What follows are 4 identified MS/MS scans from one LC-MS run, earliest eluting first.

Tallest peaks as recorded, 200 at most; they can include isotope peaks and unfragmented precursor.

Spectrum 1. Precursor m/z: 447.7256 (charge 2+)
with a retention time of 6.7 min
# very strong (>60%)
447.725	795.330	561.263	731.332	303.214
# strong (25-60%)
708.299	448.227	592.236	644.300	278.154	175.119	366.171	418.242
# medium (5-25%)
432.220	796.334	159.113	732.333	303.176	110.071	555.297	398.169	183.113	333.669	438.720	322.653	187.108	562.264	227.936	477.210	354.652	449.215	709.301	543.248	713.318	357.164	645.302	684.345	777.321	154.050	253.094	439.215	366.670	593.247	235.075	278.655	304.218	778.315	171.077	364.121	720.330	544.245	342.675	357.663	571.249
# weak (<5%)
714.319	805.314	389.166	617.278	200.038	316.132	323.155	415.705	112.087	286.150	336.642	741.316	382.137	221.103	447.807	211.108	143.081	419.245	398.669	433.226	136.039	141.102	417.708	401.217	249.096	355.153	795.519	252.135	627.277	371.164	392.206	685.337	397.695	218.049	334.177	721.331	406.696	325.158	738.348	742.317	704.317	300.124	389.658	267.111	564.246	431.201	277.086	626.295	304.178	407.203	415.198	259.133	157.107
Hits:
  [Gln->pyro-Glu]-QVEHDKR	0.99
Share of listed intensity explained: 39%; Stretches of unproven order: none
Ions assigned: 110.07 is imm. H, 112.09 is imm. R-NH3, 157.11 is y1-H2O, 175.12 is y1, 183.11 is a2, 211.11 is b2, 278.15 is y4^2+, 278.66 is y4^2+ isotope, 303.21 is y2, 304.22 is y2 isotope, 333.67 is y5-H2O^2+, 342.68 is y5^2+, 382.14 is internal EHD, 392.21 is y6^2+, 401.22 is y3-NH3, 418.24 is y3, 419.25 is y3 isotope, 438.72 is prec-H2O^2+, 439.22 is prec-NH3^2+, 447.73 is prec^2+, 448.23 is prec^2+ isotope, 449.22 is a4, 477.21 is b4, 555.30 is y4, 564.25 is a5, 592.24 is b5, 684.35 is y5, 720.33 is b6, 721.33 is b6 isotope
Probable second peptide in the scan: VSM[Oxidation]EEQR, charge 2, m/z 447.70; its peaks: 187.11 is b2, 303.18 is y2, 432.22 is y3, 561.26 is y4, 708.30 is y5, 795.33 is y6

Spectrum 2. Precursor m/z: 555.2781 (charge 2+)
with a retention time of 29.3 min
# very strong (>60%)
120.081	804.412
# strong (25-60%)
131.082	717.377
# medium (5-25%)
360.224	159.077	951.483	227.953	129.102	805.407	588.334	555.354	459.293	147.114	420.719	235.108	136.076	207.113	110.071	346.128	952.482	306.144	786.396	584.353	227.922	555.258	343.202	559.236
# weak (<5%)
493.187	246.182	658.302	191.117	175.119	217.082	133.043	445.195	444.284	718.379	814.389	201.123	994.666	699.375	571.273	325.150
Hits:
  SAFSEEVNVK	0.99
Share of listed intensity explained: 74%; Stretches of unproven order: S1-A2
Ions assigned: 120.08 is imm. F, 129.10 is y1-H2O, 131.08 is a2, 147.11 is y1, 159.08 is b2, 207.11 is internal FS-CO, 217.08 is internal SE, 235.11 is internal FS, 246.18 is y2, 306.14 is b3, 343.20 is y3-NH3, 360.22 is y3, 445.20 is internal SEEV, 459.29 is y4, 588.33 is y5, 699.38 is y6-H2O, 717.38 is y6, 718.38 is y6 isotope, 786.40 is y7-H2O, 804.41 is y7, 951.48 is y8, 952.48 is y8 isotope

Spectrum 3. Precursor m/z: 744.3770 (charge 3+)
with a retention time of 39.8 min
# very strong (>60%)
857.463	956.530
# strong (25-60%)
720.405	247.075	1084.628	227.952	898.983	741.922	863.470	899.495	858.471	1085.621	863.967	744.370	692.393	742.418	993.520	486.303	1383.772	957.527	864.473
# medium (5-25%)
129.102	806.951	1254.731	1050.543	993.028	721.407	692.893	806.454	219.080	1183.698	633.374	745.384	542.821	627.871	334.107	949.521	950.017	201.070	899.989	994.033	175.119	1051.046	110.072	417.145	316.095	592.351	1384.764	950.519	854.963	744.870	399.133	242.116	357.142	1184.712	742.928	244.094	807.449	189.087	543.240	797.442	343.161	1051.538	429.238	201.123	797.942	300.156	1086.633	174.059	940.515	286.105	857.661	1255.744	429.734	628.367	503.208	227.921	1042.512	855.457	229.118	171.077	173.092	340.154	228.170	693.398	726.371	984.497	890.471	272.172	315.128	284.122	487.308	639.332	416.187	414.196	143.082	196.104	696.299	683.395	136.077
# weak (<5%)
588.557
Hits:
  MDSTANEVEAVKVHSFPTLR	0.99
Share of listed intensity explained: 71%; Protein: Protein disulfide-isomerase (P4HB, G5BJ77); Location: 427-446; Stretches of unproven order: P17-L19
Ions assigned: 110.07 is imm. H, 171.08 is internal ST-H2O, 173.09 is internal TA, 175.12 is y1, 189.09 is internal ST, 201.12 is internal EV-CO, 219.08 is a2, 228.17 is internal VK, 229.12 is internal EV, 244.09 is internal NE, 247.08 is b2, 300.16 is internal VEA, 315.13 is internal ANE, 316.10 is b3-H2O, 334.11 is b3, 343.16 is internal NEV, 414.20 is internal ANEV, 417.15 is b4-H2O, 429.24 is y7^2+, 486.30 is y4, 487.31 is y4 isotope, 542.82 is y9^2+, 592.35 is y10^2+, 627.87 is y11^2+, 633.37 is y5, 692.39 is y12^2+, 692.89 is y12^2+ isotope, 693.40 is y12^2+ 2nd isotope, 720.41 is y6, 721.41 is y6 isotope, 741.92 is y13^2+, 742.42 is y13^2+ isotope, 797.44 is y14-H2O^2+, 797.94 is y14-H2O^2+ isotope, 806.45 is y14^2+, 806.95 is y14^2+ isotope, 807.45 is y14^2+ 2nd isotope, 854.96 is y15-NH3^2+, 857.46 is y7, 858.47 is y7 isotope, 863.47 is y15^2+, 863.97 is y15^2+ isotope, 864.47 is y15^2+ 2nd isotope, 890.47 is y16-NH3^2+, 898.98 is y16^2+, 940.52 is y17-H2O^2+, 949.52 is y17^2+, 950.02 is y17^2+ isotope, 950.52 is y17^2+ 2nd isotope, 956.53 is y8, 957.53 is y8 isotope, 993.03 is y18^2+, 1050.54 is y19^2+, 1051.05 is y19^2+ isotope, 1084.63 is y9, 1183.70 is y10, 1254.73 is y11, 1255.74 is y11 isotope, 1383.77 is y12, 1384.76 is y12 isotope

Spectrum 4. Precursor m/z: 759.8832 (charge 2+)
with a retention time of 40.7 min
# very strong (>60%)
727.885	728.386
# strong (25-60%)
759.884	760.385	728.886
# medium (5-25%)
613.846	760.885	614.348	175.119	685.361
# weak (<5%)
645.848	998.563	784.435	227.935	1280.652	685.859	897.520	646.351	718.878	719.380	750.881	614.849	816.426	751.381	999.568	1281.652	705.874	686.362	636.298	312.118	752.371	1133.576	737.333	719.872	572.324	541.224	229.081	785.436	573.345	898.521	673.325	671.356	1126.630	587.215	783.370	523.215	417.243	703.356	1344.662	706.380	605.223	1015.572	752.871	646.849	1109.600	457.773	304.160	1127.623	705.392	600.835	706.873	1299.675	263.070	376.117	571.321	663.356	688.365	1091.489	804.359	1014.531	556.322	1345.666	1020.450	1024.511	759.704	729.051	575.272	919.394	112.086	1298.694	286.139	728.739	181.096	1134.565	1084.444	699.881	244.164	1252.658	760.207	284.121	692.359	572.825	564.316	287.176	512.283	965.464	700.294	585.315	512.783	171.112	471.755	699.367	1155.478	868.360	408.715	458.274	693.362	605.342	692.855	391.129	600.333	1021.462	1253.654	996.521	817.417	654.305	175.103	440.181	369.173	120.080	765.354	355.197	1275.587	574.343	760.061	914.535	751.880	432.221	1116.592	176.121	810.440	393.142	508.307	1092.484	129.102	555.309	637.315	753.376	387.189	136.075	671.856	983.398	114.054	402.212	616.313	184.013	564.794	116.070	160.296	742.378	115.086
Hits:
  [Acetyl]-ADM[Oxidation]QTLVERLER	0.99
Share of listed intensity explained: 81%; Stretches of unproven order: L6-E8
Ions assigned: 112.09 is imm. R-NH3, 114.05 is b1, 175.12 is y1, 176.12 is y1 isotope, 229.08 is b2, 304.16 is y2, 312.12 is b3-CH4SO, 376.12 is b3, 391.13 is internal DM[Oxidation]Q, 417.24 is y3, 457.77 is y7^2+, 458.27 is y7^2+ isotope, 541.22 is b5-CH4SO, 556.32 is y4-NH3, 572.32 is y9^2+, 572.83 is y9^2+ isotope, 573.35 is y4, 587.22 is b5-H2O, 605.22 is b5, 613.85 is y10-CH4SO^2+, 614.35 is y10-CH4SO^2+ isotope, 614.85 is y10-CH4SO^2+ 2nd isotope, 645.85 is y10^2+, 646.35 is y10^2+ isotope, 646.85 is y10^2+ 2nd isotope, 654.31 is b6-CH4SO, 671.36 is y11-CH4SO^2+, 671.86 is y11-CH4SO^2+ isotope, 685.36 is y5-NH3, 686.36 is y5-NH3 isotope, 700.29 is b6-H2O, 703.36 is y11^2+, 727.89 is prec-CH4SO^2+, 728.39 is prec-CH4SO^2+ isotope, 728.89 is prec-CH4SO^2+ 2nd isotope, 750.88 is prec-H2O^2+, 751.38 is prec-H2O^2+ isotope, 751.88 is prec-H2O^2+ 2nd isotope, 753.38 is b7-CH4SO, 759.88 is prec^2+, 760.39 is prec^2+ isotope, 760.89 is prec^2+ 2nd isotope, 784.44 is y6-NH3, 785.44 is y6-NH3 isotope, 897.52 is y7-NH3, 898.52 is y7-NH3 isotope, 914.54 is y7, 998.56 is y8-NH3, 999.57 is y8-NH3 isotope, 1015.57 is y8, 1126.63 is y9-NH3, 1280.65 is b11-CH4SO, 1281.65 is b11-CH4SO isotope, 1344.66 is b11, 1345.67 is b11 isotope

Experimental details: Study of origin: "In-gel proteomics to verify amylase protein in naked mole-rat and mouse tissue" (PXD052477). Species listed for the study: Mus musculus and Heterocephalus glaber. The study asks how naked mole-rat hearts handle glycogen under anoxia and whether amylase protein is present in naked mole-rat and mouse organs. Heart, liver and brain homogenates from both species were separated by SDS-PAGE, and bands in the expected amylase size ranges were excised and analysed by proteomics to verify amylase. Conditions of this sample: extract: in-gel tryptic digest. Digestion: trypsin. Mass spectrometer Orbitrap Exploris 480, fragmentation HCD.